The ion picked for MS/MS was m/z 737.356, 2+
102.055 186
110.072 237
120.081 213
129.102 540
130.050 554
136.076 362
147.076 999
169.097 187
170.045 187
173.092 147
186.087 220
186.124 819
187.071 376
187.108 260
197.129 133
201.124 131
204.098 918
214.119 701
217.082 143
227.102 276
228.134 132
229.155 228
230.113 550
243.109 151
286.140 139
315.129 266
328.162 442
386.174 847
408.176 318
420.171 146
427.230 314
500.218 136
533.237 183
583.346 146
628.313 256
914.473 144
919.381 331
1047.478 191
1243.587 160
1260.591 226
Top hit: NVNVKPGDMVSEGQ (99%)
Chemical formula: C60H100N18O23S; Calculated mass: 1472.6929 Da; Bonds covered: 7 of 13; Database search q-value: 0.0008; Species: Caenorhabditis elegans; Precursor neutral mass: 1472.697 Da; Termini: one end was not made by the enzyme; Order taken from the database: N1-V2, P6-V10, S11-E12
Marked peaks: 147.076 [y1], 204.098 [y2], 420.171 [y4], 919.381 [y9], 1047.478 [y10], 1260.591 [y12], 214.119 [b2], 328.162 [b3], 427.230 [b4], 130.050 [y1-17], 186.087 [y2-18], 187.071 [y2-17], 315.129 [y3-18], 186.124 [a2], 169.097 [int VS-18], 187.108 [int VS], 217.082 [int SE], 500.218 [int PGDMV], 102.055 [imm E]

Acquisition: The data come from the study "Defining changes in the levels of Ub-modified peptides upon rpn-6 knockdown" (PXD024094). Sampled organism(s): Caenorhabditis elegans. Study of how proteasome loss changes ubiquitinated peptides in young adult Caenorhabditis elegans. Day-5 adult worms were fed control vector RNAi or rpn-6 RNAi, and diGly-modified peptides were enriched and quantified label-free. Experimental condition: material: whole worms; genotype: wild type; time: day 5 of adulthood; extract: diGly (K-ε-GG) peptide enrichment; treatment: vector RNAi (control). Proteins were digested with trypsin. Which instrument and fragmentation? Q Exactive HF and HCD.